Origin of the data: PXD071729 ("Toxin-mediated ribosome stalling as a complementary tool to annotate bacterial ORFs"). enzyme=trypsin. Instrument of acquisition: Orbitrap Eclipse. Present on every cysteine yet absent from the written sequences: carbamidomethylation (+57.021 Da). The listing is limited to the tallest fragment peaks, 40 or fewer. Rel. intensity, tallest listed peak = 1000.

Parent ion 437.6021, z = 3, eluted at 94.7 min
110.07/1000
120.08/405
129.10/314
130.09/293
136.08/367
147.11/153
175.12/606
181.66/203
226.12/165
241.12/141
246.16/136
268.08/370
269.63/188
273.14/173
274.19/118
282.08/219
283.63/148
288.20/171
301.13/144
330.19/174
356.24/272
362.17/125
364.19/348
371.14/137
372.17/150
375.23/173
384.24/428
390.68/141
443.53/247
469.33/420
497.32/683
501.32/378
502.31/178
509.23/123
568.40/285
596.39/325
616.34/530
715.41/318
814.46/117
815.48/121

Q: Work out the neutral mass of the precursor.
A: 1309.784 Da; that is (m/z − 1.00728) times 3.

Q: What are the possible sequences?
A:
* RGAVIVVDNVIR 99%

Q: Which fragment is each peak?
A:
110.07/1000 ?
120.08/405 ?
129.10/314 ?
130.09/293 ?
136.08/367 ?
147.11/153 ?
175.12/606 y1+
181.66/203 ?
226.12/165 ?
241.12/141 ?
246.16/136 ?
268.08/370 ?
269.63/188 ?
273.14/173 ?
274.19/118 ?
282.08/219 ?
283.63/148 ?
288.20/171 y2+
301.13/144 ?
330.19/174 ?
356.24/272 a4+
362.17/125 ?
364.19/348 ?
371.14/137 ?
372.17/150 ?
375.23/173 ?
384.24/428 b4+
390.68/141 ?
443.53/247 ?
469.33/420 a5+
497.32/683 b5+
501.32/378 y4+
502.31/178 ?
509.23/123 ?
568.40/285 a6+
596.39/325 b6+
616.34/530 y5+
715.41/318 y6+
814.46/117 ?
815.48/121 ?

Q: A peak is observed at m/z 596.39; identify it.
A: Ion: b6+. m/z: 596.39. Corresponds to the first 6 residues (RGAVIV), charge 1+.

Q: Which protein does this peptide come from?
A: Catechol O-methyltransferase (Rv0187, O07431), residues 158 to 169.

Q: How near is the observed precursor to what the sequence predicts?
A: Theoretical m/z = 437.6016, thus error = +1.1 ppm.